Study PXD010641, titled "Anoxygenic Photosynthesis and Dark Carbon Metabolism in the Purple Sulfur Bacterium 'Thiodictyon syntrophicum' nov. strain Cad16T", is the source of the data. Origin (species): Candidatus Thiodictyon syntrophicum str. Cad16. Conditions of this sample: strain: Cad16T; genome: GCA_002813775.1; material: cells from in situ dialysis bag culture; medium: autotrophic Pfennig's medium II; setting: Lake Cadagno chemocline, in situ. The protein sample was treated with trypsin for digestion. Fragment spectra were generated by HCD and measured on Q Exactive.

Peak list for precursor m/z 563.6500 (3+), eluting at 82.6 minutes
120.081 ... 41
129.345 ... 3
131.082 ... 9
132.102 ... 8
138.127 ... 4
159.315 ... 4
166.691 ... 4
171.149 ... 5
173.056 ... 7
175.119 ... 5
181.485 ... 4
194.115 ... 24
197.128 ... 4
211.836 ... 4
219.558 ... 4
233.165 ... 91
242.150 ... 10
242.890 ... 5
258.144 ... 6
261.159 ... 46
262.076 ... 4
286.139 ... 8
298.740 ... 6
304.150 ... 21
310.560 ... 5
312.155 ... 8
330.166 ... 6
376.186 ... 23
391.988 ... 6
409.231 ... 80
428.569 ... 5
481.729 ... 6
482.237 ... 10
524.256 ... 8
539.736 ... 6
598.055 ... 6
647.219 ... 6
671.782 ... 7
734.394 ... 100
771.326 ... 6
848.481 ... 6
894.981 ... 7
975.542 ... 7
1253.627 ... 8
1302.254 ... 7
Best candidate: ASLDTILQIPLDPHR, 90%
PTMs: none; Monoisotopic mass: 1687.9257 Da; Error: +1.4 ppm; Explained intensity: 34%; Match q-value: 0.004; Protein match: Malate synthase G (glcB, A0A2K8U9G9); Precursor neutral mass: 1687.928 Da; Order not fixed by the main ion series: A1-L7, Q8-I9, P10-L11, P13-H14
Identified fragments: 734.394 [y6]; 409.231 [y3]; 131.082 [a2]; 524.256 [y4]; 312.155 [int LDT-18]; 975.542 [y8]; 330.166 [int LDT]; 175.119 [y1]